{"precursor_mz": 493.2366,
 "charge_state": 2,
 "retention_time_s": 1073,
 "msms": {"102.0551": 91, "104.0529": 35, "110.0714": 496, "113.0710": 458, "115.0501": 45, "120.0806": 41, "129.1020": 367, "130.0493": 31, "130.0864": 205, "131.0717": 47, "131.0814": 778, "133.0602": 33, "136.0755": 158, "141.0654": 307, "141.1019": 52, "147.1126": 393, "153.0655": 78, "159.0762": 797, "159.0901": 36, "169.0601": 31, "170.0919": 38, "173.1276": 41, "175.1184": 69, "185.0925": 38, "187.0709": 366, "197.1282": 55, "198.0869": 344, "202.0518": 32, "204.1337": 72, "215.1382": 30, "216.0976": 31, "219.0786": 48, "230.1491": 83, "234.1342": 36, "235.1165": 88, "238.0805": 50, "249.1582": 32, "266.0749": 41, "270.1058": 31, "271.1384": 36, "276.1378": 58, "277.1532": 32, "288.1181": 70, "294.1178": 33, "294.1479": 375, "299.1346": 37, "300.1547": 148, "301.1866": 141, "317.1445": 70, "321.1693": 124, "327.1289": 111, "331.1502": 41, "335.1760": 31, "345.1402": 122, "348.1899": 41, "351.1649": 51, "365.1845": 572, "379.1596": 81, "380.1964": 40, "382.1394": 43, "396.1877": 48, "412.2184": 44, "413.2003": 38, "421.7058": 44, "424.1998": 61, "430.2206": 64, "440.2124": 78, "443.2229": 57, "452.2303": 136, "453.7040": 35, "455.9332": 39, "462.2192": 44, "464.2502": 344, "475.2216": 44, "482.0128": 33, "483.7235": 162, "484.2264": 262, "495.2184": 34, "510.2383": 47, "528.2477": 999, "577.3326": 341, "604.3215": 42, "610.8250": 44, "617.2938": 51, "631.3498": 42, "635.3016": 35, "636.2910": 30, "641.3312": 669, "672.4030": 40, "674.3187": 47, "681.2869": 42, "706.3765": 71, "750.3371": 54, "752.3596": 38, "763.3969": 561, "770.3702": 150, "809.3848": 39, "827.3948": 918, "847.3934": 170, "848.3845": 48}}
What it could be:
1) GTGELYAM[Oxidation]K, very high, 99%
Mods: oxidation on M8
Bond coverage: 7 of 8
Annotated peaks: 102.0551 Imm-E, 104.0529 Imm-M, 129.1020 y1-H2O+, 130.0864 y1-NH3+, 131.0814 a2+, 136.0755 Imm-Y, 141.0654 b2-H2O+, 147.1126 y1+, 159.0762 b2+, 169.0601 internal-GE-H2O, 187.0709 internal-GE, 198.0869 b3-H2O+, 216.0976 b3+, 219.0786 internal-AM[Oxidation], 230.1491 y2-CH4SO+, 249.1582 internal-LY-CO, 270.1058 internal-TGE-H2O, 276.1378 y2-H2O+, 277.1532 internal-LY, 288.1181 internal-TGE, 294.1479 y2+, 300.1547 internal-GEL, 301.1866 y3-CH4SO+, 317.1445 a4+, 321.1693 y5++, 327.1289 b4-H2O+, 345.1402 b4+, 348.1899 internal-LYA, 365.1845 y3+, 382.1394 internal-YAM[Oxidation], 440.2124 b5-H2O+, 464.2502 y4-CH4SO+, 484.2264 precursor-H2O++, 510.2383 y4-H2O+, 528.2477 y4+, 577.3326 y5-CH4SO+, 641.3312 y5+, 674.3187 b7-H2O+, 706.3765 y6-CH4SO+, 752.3596 y6-H2O+, 763.3969 y7-CH4SO+, 770.3702 y6+, 809.3848 y7-H2O+, 827.3948 y7+

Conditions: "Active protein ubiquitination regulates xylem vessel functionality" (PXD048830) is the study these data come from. The sample derives from Arabidopsis thaliana. Conditions of this sample: material: seedling; treatment: dexamethasone (DEX); dose: 10 uM; time: 6 h; medium: Murashige and Skoog medium; extract: ubiquitin remnant (K-ε-GG) peptide immunoprecipitation. Protease used: trypsin. Spectra were acquired by HCD fragmentation; the instrument was Q Exactive Plus.